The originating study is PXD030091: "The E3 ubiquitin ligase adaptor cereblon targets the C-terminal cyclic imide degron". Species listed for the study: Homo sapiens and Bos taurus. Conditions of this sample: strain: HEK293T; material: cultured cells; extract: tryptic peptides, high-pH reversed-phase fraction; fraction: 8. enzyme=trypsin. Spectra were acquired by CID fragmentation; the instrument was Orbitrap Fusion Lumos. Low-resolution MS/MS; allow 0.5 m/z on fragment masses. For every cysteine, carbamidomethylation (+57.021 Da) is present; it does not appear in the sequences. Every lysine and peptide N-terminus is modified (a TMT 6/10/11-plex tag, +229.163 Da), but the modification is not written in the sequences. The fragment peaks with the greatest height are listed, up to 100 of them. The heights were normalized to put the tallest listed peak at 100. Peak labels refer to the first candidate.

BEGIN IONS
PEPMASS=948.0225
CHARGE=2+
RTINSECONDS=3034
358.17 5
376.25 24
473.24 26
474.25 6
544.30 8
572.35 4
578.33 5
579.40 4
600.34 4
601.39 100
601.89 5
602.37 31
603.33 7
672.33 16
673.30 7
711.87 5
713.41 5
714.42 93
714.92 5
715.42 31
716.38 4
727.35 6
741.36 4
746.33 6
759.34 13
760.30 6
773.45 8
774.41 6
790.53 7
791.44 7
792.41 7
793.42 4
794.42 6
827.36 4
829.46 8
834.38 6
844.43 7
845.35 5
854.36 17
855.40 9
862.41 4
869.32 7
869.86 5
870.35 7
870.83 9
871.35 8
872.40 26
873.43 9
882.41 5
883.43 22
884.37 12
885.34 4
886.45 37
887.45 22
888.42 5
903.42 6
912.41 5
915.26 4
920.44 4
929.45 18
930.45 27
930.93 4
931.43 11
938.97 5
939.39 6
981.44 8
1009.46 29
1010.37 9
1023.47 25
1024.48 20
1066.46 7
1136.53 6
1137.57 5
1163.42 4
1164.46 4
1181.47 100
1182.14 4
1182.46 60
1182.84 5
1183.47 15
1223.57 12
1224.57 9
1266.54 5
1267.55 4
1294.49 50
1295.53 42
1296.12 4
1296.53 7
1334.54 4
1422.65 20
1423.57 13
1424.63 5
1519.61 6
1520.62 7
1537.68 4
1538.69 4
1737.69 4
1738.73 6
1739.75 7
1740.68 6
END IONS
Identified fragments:
y1+ +K	376.25
y3+ +PQ	601.39
y4+ +I	714.42
y5+ +D	829.46
y6+ +G	886.45
y7+ +H	1023.47
y8+ +L	1136.53
y9+ +S	1223.57
y11+ +AQ	1422.65
y11++	711.87
y12+ +D	1537.68
b2+ +QD	473.24
b3+ +A	544.30
b4+ +Q	672.33
b5+ +S	759.34
b6+ +L	872.40
b7+ +H	1009.46
b8+ +G	1066.46
b9+ +D	1181.47
b10+ +I	1294.49
b5-H2O+	741.36
b6-H2O+	854.36
b9-H2O+	1163.42
a6+	844.43
a7+	981.44
parent-H2O++	938.97
b2+ isotope	474.25
b4+ isotope	673.30
b5+ isotope	760.30
b6+ isotope	873.43
y6+ isotope	887.45
b7+ isotope	1010.37
y7+ isotope	1024.48
y8+ isotope	1137.57
y9+ isotope	1224.57
b10+ isotope	1295.53
y11+ isotope	1423.57
y12+ isotope	1538.69
Best match: QDAQSLHGDIPQK
Confidence: very strong
Runners-up: none
Molecular formula: C76[13C]8H137N21[15N]2O26 | Monoisotopic mass: 1894.0314 Da | Error: -0.5 ppm | Matched intensity: 61% | Neutral mass: 1894.030 Da | Stretches of unproven order: P11-Q12